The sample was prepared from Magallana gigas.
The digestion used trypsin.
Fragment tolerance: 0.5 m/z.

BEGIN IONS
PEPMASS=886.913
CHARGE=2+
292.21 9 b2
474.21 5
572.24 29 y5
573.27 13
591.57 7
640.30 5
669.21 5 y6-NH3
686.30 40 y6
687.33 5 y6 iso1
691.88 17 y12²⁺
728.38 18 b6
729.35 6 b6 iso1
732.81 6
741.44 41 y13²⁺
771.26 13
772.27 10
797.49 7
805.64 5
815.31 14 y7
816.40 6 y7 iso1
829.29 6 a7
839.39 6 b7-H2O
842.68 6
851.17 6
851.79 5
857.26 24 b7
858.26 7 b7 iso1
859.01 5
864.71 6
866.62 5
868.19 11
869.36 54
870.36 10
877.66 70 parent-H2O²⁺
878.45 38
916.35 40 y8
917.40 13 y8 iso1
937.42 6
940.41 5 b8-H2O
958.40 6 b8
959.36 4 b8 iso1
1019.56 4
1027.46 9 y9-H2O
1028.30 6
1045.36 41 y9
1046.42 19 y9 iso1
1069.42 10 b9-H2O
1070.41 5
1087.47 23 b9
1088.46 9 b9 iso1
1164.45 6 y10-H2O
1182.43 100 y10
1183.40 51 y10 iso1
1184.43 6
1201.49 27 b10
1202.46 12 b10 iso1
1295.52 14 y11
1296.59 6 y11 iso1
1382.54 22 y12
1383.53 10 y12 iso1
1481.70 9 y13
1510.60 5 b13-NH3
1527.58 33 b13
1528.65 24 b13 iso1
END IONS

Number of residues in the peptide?
15 residues.

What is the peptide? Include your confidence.
YQVSIHETENPNDAR
Conf.: 0.99

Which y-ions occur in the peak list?
y5, y6, y7, y8, y9, y10, y11, y12 and y13.